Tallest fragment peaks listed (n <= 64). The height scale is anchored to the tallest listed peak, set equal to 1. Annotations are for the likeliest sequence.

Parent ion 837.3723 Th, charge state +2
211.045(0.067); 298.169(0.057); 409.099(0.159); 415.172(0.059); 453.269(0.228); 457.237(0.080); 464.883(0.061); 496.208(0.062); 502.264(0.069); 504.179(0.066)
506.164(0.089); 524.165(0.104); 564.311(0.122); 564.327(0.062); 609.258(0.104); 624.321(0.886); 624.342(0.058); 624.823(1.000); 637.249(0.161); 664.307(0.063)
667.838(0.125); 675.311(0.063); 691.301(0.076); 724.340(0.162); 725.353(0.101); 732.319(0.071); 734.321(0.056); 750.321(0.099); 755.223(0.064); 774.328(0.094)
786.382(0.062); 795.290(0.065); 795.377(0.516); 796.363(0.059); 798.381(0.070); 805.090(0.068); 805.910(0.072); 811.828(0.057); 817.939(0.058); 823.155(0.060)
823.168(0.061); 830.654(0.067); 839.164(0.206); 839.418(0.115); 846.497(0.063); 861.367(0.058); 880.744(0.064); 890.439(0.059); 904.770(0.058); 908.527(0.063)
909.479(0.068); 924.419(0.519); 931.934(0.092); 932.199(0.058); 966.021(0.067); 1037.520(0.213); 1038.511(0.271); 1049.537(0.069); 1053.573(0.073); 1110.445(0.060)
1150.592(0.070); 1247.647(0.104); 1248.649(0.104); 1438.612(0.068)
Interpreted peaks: {"564.311": "y4", "724.340": "y5", "795.377": "y6", "924.419": "y7", "1037.520": "y8", "1150.592": "y9", "1247.647": "y10", "624.321": "y10^2", "667.838": "y11^2", "524.165": "b5", "637.249": "b6", "750.321": "b7", "1110.445": "b10", "409.099": "b4-18", "506.164": "b5-18", "732.319": "b7-18", "861.367": "b8-18", "453.269": "internal PLLE", "624.823": "y10^2+i", "1248.649": "y10+i"}
Assignment: C(triox)STSPLLEAC(cam)EFLR (85%) or something unlisted (15%)
Modified residues: trioxidation on C1 and carbamidomethylation on C10; Chemical formula: C69H112N18O26S2; Precursor error: -8.1 ppm; Bonds covered: 8 of 13; Protein match: Lactotransferrin (LTF, P02788); Location: 696-709; Residues the ladder does not order: C1-T3, E11-R14

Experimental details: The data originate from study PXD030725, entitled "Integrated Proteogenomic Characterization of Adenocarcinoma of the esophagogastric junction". The sample is from Homo sapiens. The sample: material: esophagogastric junction tissue. Digestion was done with trypsin. MS used: autoflex.